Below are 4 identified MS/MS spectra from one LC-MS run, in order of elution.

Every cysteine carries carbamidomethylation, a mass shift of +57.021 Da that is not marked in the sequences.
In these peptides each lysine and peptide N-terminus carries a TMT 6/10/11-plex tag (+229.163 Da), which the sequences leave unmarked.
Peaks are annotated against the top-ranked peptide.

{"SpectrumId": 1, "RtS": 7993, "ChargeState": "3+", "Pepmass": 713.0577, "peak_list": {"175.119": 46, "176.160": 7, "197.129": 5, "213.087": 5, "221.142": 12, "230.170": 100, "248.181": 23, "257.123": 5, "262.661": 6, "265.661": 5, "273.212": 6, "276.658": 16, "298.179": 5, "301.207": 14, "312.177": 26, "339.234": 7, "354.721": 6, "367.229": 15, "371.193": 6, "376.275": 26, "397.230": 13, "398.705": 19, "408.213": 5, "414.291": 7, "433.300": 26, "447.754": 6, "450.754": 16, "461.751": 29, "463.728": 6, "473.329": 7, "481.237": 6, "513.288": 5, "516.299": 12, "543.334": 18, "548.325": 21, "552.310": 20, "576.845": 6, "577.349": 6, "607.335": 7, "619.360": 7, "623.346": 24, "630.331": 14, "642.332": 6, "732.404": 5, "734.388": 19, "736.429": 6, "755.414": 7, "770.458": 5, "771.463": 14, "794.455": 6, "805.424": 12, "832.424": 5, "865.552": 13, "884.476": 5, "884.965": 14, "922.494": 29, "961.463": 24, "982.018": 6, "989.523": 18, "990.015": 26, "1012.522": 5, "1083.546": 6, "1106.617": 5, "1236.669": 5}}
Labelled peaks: 175.119: y1, 230.170: tag ion, 257.123: int. GQA, 265.661: y4++, 276.658: b3++, 312.177: b4++, 339.234: a1, 367.229: b1, 371.193: int. EQL, 397.230: b6++, 450.754: y7++, 461.751: b7++, 513.288: y4-NH3, 552.310: b3, 607.335: y10++, 623.346: b4, 642.332: y5-NH3, 736.429: b5, 755.414: y6-NH3, 884.965: y16++, 922.494: b7, 1012.522: y8-NH3, 1083.546: y9-NH3, 1106.617: b9
Peptide matches:
- HGQALGELAEQLEQARR at M+2, probability 0.99
Elemental formula: C87[13C]4H152N29[15N]O29
Backbone bonds with an ion: 10 of 16
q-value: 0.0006
Observed mass: 2136.151 Da (M+2 peak)

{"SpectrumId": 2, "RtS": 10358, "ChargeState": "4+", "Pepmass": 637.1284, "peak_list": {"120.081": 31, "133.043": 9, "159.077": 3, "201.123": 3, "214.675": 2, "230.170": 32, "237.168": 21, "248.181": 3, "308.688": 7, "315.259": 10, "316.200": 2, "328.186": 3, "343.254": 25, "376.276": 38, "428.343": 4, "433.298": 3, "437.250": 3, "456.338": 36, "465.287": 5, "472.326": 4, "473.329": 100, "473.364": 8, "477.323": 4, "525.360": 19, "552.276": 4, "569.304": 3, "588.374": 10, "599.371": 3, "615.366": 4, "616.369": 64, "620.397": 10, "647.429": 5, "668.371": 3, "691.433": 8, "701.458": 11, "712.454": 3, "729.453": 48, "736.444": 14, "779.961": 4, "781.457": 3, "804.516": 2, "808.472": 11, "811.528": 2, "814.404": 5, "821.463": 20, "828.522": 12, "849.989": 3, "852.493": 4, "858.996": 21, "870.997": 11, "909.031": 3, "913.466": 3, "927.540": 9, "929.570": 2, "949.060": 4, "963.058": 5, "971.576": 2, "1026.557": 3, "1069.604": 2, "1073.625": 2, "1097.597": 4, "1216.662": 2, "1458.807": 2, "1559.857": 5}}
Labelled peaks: 120.081: Imm-F, 133.043: Imm-C(cam), 159.077: int. TG, 201.123: int. VT, 230.170: tag ion, 237.168: y2++, 315.259: a1, 328.186: int. DVI, 343.254: b1, 376.276: y1, 428.343: a2, 456.338: b2, 473.329: y2, 569.304: int. PSIRD, 588.374: a3, 616.369: b3, 620.397: y3, 668.371: int. PSIRDV, 691.433: y4, 701.458: a4, 729.453: b4, 736.444: y11++, 779.961: y12++, 804.516: y5, 808.472: y13++, 821.463: b13++, 828.522: b5, 849.989: y14-H2O++, 858.996: y14++, 870.997: b14++, 927.540: b15++, 929.570: b6, 963.058: b16++, 1073.625: b8
Peptide matches:
- LICLVTGSPSIRDVIAFPK at M+1, probability 0.99
Elemental formula: C111[13C]8H200N26[15N]2O30S
Backbone bonds with an ion: 14 of 18
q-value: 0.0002
Observed mass: 2544.484 Da (M+1 peak)

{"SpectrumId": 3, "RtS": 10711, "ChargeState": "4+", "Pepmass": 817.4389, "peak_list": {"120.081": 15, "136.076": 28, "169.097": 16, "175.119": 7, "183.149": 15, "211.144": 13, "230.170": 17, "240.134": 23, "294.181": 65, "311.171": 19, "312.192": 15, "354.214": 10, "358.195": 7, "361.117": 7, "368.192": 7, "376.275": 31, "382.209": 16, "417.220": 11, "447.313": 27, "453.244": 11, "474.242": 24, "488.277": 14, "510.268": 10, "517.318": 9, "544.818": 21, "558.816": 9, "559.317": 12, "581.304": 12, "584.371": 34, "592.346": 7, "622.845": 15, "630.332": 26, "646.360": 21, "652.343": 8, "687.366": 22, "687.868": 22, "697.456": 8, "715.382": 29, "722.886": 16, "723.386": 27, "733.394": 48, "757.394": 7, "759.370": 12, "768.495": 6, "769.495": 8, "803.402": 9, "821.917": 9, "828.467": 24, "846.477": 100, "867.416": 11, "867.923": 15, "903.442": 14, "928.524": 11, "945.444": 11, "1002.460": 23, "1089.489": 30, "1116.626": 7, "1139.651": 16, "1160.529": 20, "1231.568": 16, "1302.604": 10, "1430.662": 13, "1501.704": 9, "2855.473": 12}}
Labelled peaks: 169.097: int. PA, 175.119: y1, 183.149: int. IP-CO, 211.144: int. IP, 230.170: tag ion, 240.134: int. PAA, 294.181: int. PLT-H2O, 311.171: int. PAAA, 312.192: int. PLT, 382.209: int. PAAAA, 417.220: y5, 453.244: int. PAAAAA, 474.242: y6, 517.318: b3, 630.332: y8, 646.360: b4, 715.382: b5-H2O, 733.394: b5, 759.370: y9, 828.467: b6-H2O, 846.477: b6, 945.444: y11, 1002.460: y12, 1089.489: y13, 1139.651: b9-H2O, 1160.529: y14, 1231.568: y15, 1302.604: y16, 1430.662: y18, 1501.704: y19
Peptide matches:
- SSLESIPLTLLPAAAAAGAAAASGGEEGVGGAGGR at M+1, probability 0.99
Elemental formula: C136[13C]4H234N39[15N]O49
Backbone bonds with an ion: 17 of 34
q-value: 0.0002
Observed mass: 3265.726 Da (M+1 peak)

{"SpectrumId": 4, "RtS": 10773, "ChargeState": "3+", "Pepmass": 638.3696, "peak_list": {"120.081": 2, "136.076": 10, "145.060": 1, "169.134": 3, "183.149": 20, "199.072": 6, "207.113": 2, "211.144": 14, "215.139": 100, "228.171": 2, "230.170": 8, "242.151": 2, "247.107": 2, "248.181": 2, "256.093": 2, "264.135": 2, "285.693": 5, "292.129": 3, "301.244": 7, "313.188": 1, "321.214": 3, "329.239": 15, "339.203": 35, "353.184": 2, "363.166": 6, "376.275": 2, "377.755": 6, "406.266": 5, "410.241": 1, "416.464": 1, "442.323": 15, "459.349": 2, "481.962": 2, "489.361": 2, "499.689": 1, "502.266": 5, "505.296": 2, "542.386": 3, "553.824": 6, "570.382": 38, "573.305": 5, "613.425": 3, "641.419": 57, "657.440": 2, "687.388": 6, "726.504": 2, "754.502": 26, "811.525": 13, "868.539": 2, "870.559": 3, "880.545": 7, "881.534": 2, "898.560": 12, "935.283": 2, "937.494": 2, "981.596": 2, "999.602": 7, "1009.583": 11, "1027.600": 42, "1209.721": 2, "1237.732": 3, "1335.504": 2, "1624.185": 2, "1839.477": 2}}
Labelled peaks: 136.076: Imm-Y, 145.060: int. GS, 183.149: int. PI-CO, 211.144: int. PI, 215.139: y2, 230.170: tag ion, 242.151: int. LQ, 264.135: int. QY-CO, 292.129: int. QY, 301.244: a1, 313.188: int. LQA, 329.239: b1, 339.203: int. PIQ, 363.166: int. QYA, 442.323: b2, 502.266: int. PIQY, 542.386: a3, 570.382: b3, 573.305: int. PIQYA, 613.425: a4, 641.419: b4, 726.504: a5, 754.502: b5, 811.525: b6, 870.559: a7, 880.545: b7-H2O, 881.534: b7-NH3, 898.560: b7, 999.602: a8, 1009.583: b8-H2O, 1027.600: b8, 1237.732: b10
Peptide matches:
- VLQALGSEPIQYAVPV, probability 0.99
Elemental formula: C86[13C]4H146N19[15N]O25
Mass error: -0.1 ppm
Backbone bonds with an ion: 10 of 15
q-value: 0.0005
Observed mass: 1912.087 Da

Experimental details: Sampled organism(s): Homo sapiens. Sample details: material: lung tissue; clinical group: never-smoker lung adenocarcinoma without EGFR or ALK alteration; extract: tryptic peptides, high-pH reversed-phase fraction, global proteome; fraction: 11. The digest was prepared with trypsin. Spectra were recorded on Q Exactive using HCD fragmentation.